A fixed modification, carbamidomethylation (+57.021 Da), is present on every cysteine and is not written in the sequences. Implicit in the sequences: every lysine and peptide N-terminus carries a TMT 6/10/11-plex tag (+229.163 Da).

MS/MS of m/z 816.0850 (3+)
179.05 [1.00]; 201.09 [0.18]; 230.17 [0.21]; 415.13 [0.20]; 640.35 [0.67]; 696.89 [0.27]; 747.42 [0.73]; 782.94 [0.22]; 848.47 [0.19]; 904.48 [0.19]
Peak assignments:
y1 179.05
b7++ 640.35
b8++ 696.89
b9++ 747.42
b10++ 782.94
b12++ 904.48
internal AE 201.09
whole tag 230.17
Peptide call: YKPESSEITAENIISFC (0.90)
Molecular formula: C103[13C]8H174N22[15N]2O35S | Error: -7.0 ppm | Share of listed intensity explained: 90% | Bond coverage: 6 of 16 | Taxon: Danio rerio | Precursor neutral mass: 2445.233 Da | Termini: one end was not made by the enzyme | Order not fixed by the main ion series: Y1-E7, E11-N12, I13-F16

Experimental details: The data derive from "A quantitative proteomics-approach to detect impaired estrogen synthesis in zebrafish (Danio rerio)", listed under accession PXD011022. The sample was sourced from Danio rerio. Digested with trypsin. Acquisition was done on Q Exactive.